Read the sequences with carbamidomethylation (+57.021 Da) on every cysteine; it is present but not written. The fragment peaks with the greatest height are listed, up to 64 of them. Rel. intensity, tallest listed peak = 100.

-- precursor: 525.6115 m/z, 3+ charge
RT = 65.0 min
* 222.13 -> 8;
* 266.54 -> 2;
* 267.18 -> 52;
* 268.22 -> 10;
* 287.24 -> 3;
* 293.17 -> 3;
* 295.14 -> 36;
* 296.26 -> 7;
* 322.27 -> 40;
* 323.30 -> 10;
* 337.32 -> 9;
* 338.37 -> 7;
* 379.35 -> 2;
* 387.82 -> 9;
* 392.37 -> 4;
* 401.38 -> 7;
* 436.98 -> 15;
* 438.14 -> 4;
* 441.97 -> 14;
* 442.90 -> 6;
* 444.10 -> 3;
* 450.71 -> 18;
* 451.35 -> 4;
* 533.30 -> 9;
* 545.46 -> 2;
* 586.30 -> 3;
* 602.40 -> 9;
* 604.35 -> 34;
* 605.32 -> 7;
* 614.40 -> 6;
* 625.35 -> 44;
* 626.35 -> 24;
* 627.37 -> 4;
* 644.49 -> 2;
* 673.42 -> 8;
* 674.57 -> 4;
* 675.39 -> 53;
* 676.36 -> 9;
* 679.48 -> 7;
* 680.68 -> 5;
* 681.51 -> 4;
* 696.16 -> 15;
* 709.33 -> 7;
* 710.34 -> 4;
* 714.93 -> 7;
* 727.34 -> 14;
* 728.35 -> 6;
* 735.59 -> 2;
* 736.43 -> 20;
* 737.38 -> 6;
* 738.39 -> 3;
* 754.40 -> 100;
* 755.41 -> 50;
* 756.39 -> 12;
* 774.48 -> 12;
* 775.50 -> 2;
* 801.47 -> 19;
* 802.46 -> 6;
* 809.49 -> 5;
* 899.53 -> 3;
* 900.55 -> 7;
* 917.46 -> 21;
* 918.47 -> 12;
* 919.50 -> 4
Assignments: 533.30 (y5), 267.18 (y5(2+)), 604.35 (y6), 675.39 (y7), 774.48 (y8), 387.82 (y8(2+)), 287.24 (b3), 602.40 (b6), 673.42 (b7), 337.32 (b7(2+)), 801.47 (b8), 401.38 (b8(2+)), 900.55 (b9), 450.71 (b9(2+)), 679.48 (b14(2+)), 441.97 (b9-H2O(2+)), 605.32 (y6+i), 674.57 (b7+i), 676.36 (y7+i), 775.50 (y8+i), 802.46 (b8+i)
First choice: KGTPFAAQVAAEDAAK 99%
Mods: none | Chemical formula: C69H111N19O23 | Monoisotopic mass: 1573.8100 Da | Precursor error: +1.7 ppm | Bond coverage: 8 of 15 | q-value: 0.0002 | From protein: Small ribosomal subunit protein uS11 (rpsK, Q6MJ34) | Location: 58-73 | Species: Bdellovibrio bacteriovorus | Observed mass: 1573.813 Da

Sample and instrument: Sample conditions: organism: Bdellovibrio bacteriovorus; material: cells; extract: sucrose gradient top fraction (soluble cytosolic proteins); method: LTQ Orbitrap Velos, CID, 120 min stepped gradient. Digestion of the proteins employed trypsin. Fragmented by CID. Fragments were measured at unit resolution, so match them within 0.5 m/z.